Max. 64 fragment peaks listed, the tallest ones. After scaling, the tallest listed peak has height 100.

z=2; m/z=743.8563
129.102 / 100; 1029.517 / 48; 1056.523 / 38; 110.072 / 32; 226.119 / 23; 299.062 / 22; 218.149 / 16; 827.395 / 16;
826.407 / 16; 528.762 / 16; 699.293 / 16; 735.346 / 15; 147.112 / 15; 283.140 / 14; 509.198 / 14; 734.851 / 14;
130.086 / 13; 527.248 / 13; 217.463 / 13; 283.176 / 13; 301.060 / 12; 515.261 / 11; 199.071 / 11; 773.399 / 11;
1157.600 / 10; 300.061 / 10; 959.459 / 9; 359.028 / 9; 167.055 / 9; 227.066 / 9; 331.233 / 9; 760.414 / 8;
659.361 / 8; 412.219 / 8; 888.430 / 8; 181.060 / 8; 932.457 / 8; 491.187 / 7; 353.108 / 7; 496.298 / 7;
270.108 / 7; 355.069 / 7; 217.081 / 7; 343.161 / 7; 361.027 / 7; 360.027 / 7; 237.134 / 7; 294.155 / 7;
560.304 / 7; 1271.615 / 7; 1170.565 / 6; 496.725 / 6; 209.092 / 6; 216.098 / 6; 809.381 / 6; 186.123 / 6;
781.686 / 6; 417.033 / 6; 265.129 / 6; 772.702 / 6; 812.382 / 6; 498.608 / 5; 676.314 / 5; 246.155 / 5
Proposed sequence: QSTNPADNYHLAR (high, 99%)
Mods: none
Explained intensity: 26%
Source protein: Transcription initiation factor TFIID subunit 8 (Taf8, Q9EQH4)
Measured neutral mass: 1485.698 Da
Order taken from the database: Q1-S2, H10-L11, A12-R13
Assignments:
129.102 / 100 unassigned; 1029.517 / 48 unassigned; 1056.523 / 38 y9; 110.072 / 32 imm(H); 226.119 / 23 unassigned; 299.062 / 22 unassigned; 218.149 / 16 unassigned; 827.395 / 16 unassigned;
826.407 / 16 unassigned; 528.762 / 16 y9++; 699.293 / 16 unassigned; 735.346 / 15 p-NH3++; 147.112 / 15 unassigned; 283.140 / 14 NPA internal; 509.198 / 14 unassigned; 734.851 / 14 p-H2O++;
130.086 / 13 unassigned; 527.248 / 13 unassigned; 217.463 / 13 unassigned; 283.176 / 13 unassigned; 301.060 / 12 unassigned; 515.261 / 11 unassigned; 199.071 / 11 b2-NH3; 773.399 / 11 y6;
1157.600 / 10 unassigned; 300.061 / 10 unassigned; 959.459 / 9 y8; 359.028 / 9 unassigned; 167.055 / 9 unassigned; 227.066 / 9 unassigned; 331.233 / 9 unassigned; 760.414 / 8 unassigned;
659.361 / 8 y5; 412.219 / 8 unassigned; 888.430 / 8 y7; 181.060 / 8 unassigned; 932.457 / 8 unassigned; 491.187 / 7 unassigned; 353.108 / 7 unassigned; 496.298 / 7 y4;
270.108 / 7 unassigned; 355.069 / 7 unassigned; 217.081 / 7 unassigned; 343.161 / 7 unassigned; 361.027 / 7 unassigned; 360.027 / 7 unassigned; 237.134 / 7 unassigned; 294.155 / 7 unassigned;
560.304 / 7 unassigned; 1271.615 / 7 y11; 1170.565 / 6 y10; 496.725 / 6 unassigned; 209.092 / 6 unassigned; 216.098 / 6 b2; 809.381 / 6 unassigned; 186.123 / 6 unassigned;
781.686 / 6 unassigned; 417.033 / 6 unassigned; 265.129 / 6 unassigned; 772.702 / 6 unassigned; 812.382 / 6 unassigned; 498.608 / 5 unassigned; 676.314 / 5 unassigned; 246.155 / 5 y2

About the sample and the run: Organism(s): Mus musculus. The sample: strain: NRAS-mutated mouse melanoma cells; material: cultured melanoma cells; medium: HAM F-12 with 10% fetal bovine serum; extract: anti-ARAF immunoprecipitation, on-bead tryptic digest. The protease used was trypsin. MS/MS on Q Exactive HF-X, fragmentation by HCD.